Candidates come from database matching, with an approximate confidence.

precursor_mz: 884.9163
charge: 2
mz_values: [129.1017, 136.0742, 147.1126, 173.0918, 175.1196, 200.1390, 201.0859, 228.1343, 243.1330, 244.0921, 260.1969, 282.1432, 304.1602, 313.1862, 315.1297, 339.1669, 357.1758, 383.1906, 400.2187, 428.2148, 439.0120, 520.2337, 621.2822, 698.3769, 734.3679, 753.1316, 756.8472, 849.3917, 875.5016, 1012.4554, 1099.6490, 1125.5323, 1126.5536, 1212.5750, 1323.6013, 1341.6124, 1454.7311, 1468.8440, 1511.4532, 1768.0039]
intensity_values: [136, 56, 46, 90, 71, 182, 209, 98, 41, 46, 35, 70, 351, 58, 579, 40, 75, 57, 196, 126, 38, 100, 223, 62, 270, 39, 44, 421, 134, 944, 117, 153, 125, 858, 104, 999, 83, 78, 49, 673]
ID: AENIESLYDITTDER [confident]
Modified residues: none; Molecular formula: C74H117N19O31; Calculated monoisotopic mass: 1767.8163 Da; Mass error: +1.0 ppm; Backbone bonds with an ion: 12 of 14; Source protein: GumN family protein (Fjoh_0812, A5FLS8); Residues: 210-224; Taxon: Flavobacterium johnsoniae; Precursor neutral mass: 1767.818 Da; Order not shown by the fragments: A1-E2, T12-D13
What each peak is: 175.1196 -> y1 +R; 304.1602 -> y2 +E; 520.2337 -> y4 +TD; 621.2822 -> y5 +T; 734.3679 -> y6 +I; 849.3917 -> y7 +D; 1012.4554 -> y8 +Y; 1125.5323 -> y9 +L; 1212.5750 -> y10 +S; 1341.6124 -> y11 +E; 201.0859 -> b2 +AE; 315.1297 -> b3 +N; 428.2148 -> b4 +I; 1323.6013 -> y11-H2O; 173.0918 -> a2; 400.2187 -> a4; 200.1390 -> int. NI-CO; 228.1343 -> int. NI; 243.1330 -> int. IE; 244.0921 -> int. EN; 339.1669 -> int. ENI-H2O; 357.1758 -> int. ENI; 136.0742 -> imm. Y

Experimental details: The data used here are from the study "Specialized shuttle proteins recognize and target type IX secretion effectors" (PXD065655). Sample source (organism): Flavobacterium johnsoniae. Conditions of this sample: strain: CJ1827 (streptomycin-resistant derivative of ATCC 17061); material: cell lysate; medium: Casitone Yeast Extract (CYE); extract: anti-GFP co-immunoprecipitation after DSSO cross-linking. The digesting enzyme was trypsin. MS instrument: Q Exactive Plus. Processing: isotope clusters collapsed and converted to charge 1; other peaks left as measured.